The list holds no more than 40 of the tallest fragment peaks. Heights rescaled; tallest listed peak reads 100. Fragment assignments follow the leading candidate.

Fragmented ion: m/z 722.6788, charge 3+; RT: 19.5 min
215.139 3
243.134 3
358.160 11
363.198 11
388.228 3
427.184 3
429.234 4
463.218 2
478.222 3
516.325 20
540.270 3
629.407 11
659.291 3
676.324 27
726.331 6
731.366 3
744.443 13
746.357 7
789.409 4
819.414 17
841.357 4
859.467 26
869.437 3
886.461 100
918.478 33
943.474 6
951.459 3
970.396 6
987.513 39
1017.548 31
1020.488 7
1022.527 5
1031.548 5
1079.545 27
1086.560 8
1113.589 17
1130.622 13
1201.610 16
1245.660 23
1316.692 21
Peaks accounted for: 516.325 y5; 629.407 y6 +I; 744.443 y7 +D; 859.467 y8 +D; 1022.527 y9 +Y; 1079.545 y10 +G; 540.270 y10(2+); 726.331 b6-H2O; 841.357 b7-H2O; 970.396 b8-H2O; 358.160 internal-LDE
Sequences that fit:
#1 EDEEKLDEVGYDDIGGVRK, fairly high, 90%
Modified residues: none; Chemical formula: C91H144N24O37; Share of listed intensity explained: 24%; Bond coverage: 6 of 18; Stretches of unproven order: E1-V9, G15-K19

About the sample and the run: Sampled organism(s): Polytomella sp. SAG 198.80. Sample details: strain: SAG 198.80; material: cells; medium: HAP medium with acetate (1 gC/L); time: exponential growth phase. Digested with trypsin. The instrument used was Q Exactive HF.